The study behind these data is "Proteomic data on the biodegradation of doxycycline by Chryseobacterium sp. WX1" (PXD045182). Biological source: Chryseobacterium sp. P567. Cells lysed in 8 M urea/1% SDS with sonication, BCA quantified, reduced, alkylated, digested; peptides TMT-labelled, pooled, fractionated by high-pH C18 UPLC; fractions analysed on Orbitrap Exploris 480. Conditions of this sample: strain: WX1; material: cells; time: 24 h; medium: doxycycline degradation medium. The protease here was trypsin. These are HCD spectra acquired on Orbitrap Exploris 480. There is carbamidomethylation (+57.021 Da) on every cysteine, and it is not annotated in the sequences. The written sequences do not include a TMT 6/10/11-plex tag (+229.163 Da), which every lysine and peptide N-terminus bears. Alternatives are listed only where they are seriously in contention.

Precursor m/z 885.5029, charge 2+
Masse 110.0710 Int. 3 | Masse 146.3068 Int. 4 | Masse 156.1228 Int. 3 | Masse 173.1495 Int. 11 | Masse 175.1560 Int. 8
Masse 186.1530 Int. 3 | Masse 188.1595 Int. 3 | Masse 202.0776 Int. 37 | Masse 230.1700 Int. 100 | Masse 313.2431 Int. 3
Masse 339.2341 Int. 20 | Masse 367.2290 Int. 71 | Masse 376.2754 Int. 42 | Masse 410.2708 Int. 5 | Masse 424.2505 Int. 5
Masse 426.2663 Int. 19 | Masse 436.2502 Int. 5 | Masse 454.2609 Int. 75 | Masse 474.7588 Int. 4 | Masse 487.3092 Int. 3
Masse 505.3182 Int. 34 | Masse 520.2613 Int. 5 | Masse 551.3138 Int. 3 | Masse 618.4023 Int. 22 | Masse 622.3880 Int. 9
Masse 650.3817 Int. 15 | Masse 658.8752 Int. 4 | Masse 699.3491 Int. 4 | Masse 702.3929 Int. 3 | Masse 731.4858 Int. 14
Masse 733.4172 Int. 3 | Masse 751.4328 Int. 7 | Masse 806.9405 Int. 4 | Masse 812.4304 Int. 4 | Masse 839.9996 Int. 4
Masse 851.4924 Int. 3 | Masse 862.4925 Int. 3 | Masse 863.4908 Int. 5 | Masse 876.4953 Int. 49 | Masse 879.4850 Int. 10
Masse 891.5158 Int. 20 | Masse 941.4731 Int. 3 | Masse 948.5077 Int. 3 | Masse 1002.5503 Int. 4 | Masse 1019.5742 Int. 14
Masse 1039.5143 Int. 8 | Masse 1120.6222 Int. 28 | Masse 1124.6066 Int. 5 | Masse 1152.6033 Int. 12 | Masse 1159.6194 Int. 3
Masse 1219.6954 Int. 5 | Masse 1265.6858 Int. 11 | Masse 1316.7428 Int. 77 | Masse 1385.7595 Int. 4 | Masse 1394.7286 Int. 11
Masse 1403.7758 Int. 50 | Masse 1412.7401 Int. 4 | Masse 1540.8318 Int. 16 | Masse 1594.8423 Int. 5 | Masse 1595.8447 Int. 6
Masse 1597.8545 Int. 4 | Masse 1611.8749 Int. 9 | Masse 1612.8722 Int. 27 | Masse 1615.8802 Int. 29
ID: HSPVTQCLIEK
Probability: 99%
Molecular formula: C72[13C]8H134N18[15N]2O22S
Theoretical neutral mass: 1768.9911 Da
Share of listed intensity explained: 78%
Residues whose order the peaks leave open: none
Matched peaks: 110.0710: H immonium, 230.1700: intact tag, 339.2341: a1, 367.2290: b1, 376.2754: y1, 426.2663: a2, 436.2502: b2-H2O, 454.2609: b2, 487.3092: y2-H2O, 505.3182: y2, 520.2613: b7++, 551.3138: b3, 618.4023: y3, 622.3880: a4, 650.3817: b4, 658.8752: y9++, 699.3491: int(PVTQCL), 702.3929: y10++, 731.4858: y4, 733.4172: b5-H2O, 751.4328: b5, 851.4924: a6, 876.4953: parent-H2O++, 879.4850: b6, 891.5158: y5, 1002.5503: y6-NH3, 1019.5742: y6, 1039.5143: b7, 1120.6222: y7, 1124.6066: a8, 1152.6033: b8, 1219.6954: y8, 1265.6858: b9, 1316.7428: y9, 1385.7595: y10-H2O, 1394.7286: b10, 1403.7758: y10